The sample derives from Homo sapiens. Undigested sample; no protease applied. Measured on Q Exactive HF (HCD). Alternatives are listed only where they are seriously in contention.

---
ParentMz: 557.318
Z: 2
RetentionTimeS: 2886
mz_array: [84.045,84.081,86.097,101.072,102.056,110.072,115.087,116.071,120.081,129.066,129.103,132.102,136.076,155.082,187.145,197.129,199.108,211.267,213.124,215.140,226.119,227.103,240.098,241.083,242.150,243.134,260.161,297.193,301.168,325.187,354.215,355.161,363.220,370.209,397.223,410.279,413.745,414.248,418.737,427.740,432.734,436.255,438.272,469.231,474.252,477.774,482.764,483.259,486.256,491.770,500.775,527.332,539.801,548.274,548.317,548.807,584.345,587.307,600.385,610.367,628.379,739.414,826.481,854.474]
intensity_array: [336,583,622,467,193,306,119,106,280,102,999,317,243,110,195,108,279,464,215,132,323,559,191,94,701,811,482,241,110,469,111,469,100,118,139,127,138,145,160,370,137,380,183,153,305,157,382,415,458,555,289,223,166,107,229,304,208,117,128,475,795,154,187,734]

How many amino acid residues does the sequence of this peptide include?
9 residues in total.

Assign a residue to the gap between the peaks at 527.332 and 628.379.
The two peaks differ by 101.047; this matches threonine (T), residue mass 101.048.

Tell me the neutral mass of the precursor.
1112.621 Da = 2 × (m/z − 1.00728).

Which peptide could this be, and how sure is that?
REKLTPEQL
Chance of being right: 99%

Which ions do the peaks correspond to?
  84.045 Imm-E-H2O
  84.081 Imm-K-NH3
  86.097 Imm-L/I
  101.072 Imm-Q
  102.056 Imm-E
  132.102 y(1)
  187.145 int. LT-CO
  197.129 int. LT-H2O
  199.108 int. TP
  215.140 int. LT
  227.103 int. PE
  242.150 y(2)-H2O
  243.134 y(2)-NH3
  260.161 y(2)
  354.215 b(6)-H2O^2
  355.161 int. PEQ
  363.220 b(6)^2
  397.223 b(3)-NH3
  414.248 b(3)
  418.737 b(7)-H2O^2
  427.740 b(7)^2
  469.231 y(4)-NH3
  482.764 b(8)-H2O^2
  483.259 b(8)-NH3^2
  486.256 y(4)
  491.770 b(8)^2
  527.332 b(4)
  548.317 prec-H2O^2
  548.807 prec-NH3^2
  587.307 y(5)
  600.385 a(5)
  610.367 b(5)-H2O
  628.379 b(5)
  826.481 a(7)
  854.474 b(7)

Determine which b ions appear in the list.
b3, b4, b5, b6, b7 and b8.

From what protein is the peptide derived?
Cytochrome c oxidase assembly factor 3 homolog, mitochondrial (COA3, Q9Y2R0), residues 27 to 35.

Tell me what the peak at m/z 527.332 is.
The peak at m/z 527.332 is b(4): the first 4 residues (REKL), charge 1+.